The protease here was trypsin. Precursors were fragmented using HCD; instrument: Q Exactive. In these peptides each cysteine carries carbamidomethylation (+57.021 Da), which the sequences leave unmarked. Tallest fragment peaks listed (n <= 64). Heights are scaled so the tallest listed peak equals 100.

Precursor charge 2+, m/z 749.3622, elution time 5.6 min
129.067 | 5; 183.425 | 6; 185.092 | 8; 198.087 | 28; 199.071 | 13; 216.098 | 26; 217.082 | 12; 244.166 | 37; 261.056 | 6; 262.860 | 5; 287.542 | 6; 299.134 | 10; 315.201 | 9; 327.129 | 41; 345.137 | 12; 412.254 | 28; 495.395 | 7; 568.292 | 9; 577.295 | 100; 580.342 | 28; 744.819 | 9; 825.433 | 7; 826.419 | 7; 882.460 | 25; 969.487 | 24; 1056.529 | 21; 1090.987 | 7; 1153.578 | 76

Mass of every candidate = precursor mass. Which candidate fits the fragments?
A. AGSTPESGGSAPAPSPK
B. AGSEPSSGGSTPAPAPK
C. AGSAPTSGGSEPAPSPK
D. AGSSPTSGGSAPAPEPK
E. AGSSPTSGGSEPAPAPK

B fits best. Matched b and y ions by option: 3 for A, 13 for B, 3 for C, 3 for D and 6 for E.

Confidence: very strong, 99%
Peak identities: 244.166 [y2], 315.201 [y3], 412.254 [y4], 580.342 [y6], 825.433 [y9], 882.460 [y10], 969.487 [y11], 1056.529 [y12], 1153.578 [y13], 577.295 [y13(2+)], 129.067 [b2], 216.098 [b3], 345.137 [b4], 568.292 [y13-H2O(2+)], 198.087 [b3-H2O], 327.129 [b4-H2O], 185.092 [int(PS)], 199.071 [int(SE-H2O)], 217.082 [int(SE)]